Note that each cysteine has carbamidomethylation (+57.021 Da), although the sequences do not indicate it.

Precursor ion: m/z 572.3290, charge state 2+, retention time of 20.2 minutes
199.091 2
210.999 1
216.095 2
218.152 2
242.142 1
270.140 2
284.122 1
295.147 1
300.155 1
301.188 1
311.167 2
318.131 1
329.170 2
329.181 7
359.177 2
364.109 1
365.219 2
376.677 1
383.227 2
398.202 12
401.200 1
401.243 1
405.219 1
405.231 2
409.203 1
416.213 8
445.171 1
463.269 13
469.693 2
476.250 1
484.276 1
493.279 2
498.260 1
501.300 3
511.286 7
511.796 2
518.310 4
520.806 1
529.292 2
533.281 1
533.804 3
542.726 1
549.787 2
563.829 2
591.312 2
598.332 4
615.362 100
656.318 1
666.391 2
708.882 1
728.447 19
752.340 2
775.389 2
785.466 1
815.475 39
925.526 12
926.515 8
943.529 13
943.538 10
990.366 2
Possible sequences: {"SLQSLPLMVR": 0.99}
Chemical formula: C50H90N14O14S | Explained intensity: 78% | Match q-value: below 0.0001 | From protein: Uncharacterized protein (Amuc_1455, B2UL04) | Protein positions: 129-138 | Organism: Akkermansia muciniphila
Annotation: 405.231 -> y3; 518.310 -> y4; 615.362 -> y5; 728.447 -> y6; 815.475 -> y7; 943.538 -> y8; 329.181 -> b3; 416.213 -> b4; 529.292 -> b5; 598.332 -> y5-NH3; 925.526 -> y8-H2O; 926.515 -> y8-NH3; 463.269 -> y8-H2O^2; 311.167 -> b3-H2O; 398.202 -> b4-H2O; 511.286 -> b5-H2O; 301.188 -> a3; 501.300 -> a5; 216.095 -> int(QS)

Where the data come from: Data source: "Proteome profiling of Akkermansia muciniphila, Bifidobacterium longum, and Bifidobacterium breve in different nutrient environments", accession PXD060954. The specimen is from Akkermansia muciniphila ATCC BAA-835. Recorded for this sample: strain: ATCC BAA-835; treatment: monoculture; medium: BHI base medium; material: cell pellet; time: 24 h. Digestion was done with trypsin. Spectra were acquired on timsTOF Pro.